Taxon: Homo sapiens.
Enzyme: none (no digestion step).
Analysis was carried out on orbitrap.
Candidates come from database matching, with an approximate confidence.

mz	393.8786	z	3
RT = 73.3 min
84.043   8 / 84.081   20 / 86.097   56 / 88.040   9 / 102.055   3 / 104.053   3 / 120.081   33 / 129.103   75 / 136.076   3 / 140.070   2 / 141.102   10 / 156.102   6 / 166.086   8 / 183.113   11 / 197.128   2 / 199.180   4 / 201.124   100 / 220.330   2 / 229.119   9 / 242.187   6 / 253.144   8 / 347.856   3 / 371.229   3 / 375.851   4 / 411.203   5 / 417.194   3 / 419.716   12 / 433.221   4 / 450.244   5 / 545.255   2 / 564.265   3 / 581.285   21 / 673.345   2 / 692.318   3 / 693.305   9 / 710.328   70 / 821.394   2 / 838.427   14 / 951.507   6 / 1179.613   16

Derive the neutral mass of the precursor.
1178.614 Da, which is the difference m/z − 1.00728 multiplied by 3.

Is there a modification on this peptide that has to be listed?
No modifications to list.

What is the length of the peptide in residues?
9 residues.

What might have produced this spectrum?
{"DLIKEMRQF": 0.99}

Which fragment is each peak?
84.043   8 E-H2O immonium / 84.081   20 K-NH3 immonium / 86.097   56 L/I immonium / 88.040   9 a1 / 102.055   3 E immonium / 104.053   3 M immonium / 120.081   33 F immonium / 129.103   75 unassigned / 136.076   3 unassigned / 140.070   2 unassigned / 141.102   10 unassigned / 156.102   6 unassigned / 166.086   8 y1 / 183.113   11 unassigned / 197.128   2 unassigned / 199.180   4 unassigned / 201.124   100 a2 / 220.330   2 unassigned / 229.119   9 b2 / 242.187   6 IK internal / 253.144   8 unassigned / 347.856   3 unassigned / 371.229   3 IKE internal / 375.851   4 unassigned / 411.203   5 y6-NH3²⁺ / 417.194   3 EMR internal / 419.716   12 y6²⁺ / 433.221   4 y3-NH3 / 450.244   5 y3 / 545.255   2 unassigned / 564.265   3 y4-NH3 / 581.285   21 y4 / 673.345   2 unassigned / 692.318   3 y5-H2O / 693.305   9 y5-NH3 / 710.328   70 y5 / 821.394   2 y6-NH3 / 838.427   14 y6 / 951.507   6 y7 / 1179.613   16 parent

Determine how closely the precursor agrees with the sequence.
The calculated m/z is 393.8779, so the error is +1.9 ppm.

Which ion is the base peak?
For m/z 201.124, the assignment is a2: the first 2 residues (DL), charge 1+, minus CO.

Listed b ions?
b2.